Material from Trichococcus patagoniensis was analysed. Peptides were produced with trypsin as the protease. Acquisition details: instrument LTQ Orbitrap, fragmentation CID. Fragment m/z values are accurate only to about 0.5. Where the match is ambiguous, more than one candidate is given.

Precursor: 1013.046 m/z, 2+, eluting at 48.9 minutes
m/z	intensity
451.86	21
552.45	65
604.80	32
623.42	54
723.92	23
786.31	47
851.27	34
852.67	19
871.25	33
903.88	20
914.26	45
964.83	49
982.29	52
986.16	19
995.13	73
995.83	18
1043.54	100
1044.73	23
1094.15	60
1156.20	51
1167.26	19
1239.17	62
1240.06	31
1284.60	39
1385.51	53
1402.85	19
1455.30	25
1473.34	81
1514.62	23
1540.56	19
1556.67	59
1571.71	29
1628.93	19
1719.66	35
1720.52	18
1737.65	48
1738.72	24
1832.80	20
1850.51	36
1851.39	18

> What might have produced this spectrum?
GILLNETQLEQYATYLR
Estimated probability: 0.99

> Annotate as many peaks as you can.
y5: 623.42
y6: 786.31
b8-H2O: 851.27
y14++: 871.25
y7: 914.26
b9: 982.29
y8: 1043.54
y8 iso1: 1044.73
y9: 1156.20
y10: 1284.60
y11: 1385.51
b13: 1473.34
y12: 1514.62
b14-H2O: 1556.67
b15-H2O: 1719.66
b15-H2O iso1: 1720.52
b15: 1737.65
b15 iso1: 1738.72
b16-H2O: 1832.80
b16: 1850.51
b16 iso1: 1851.39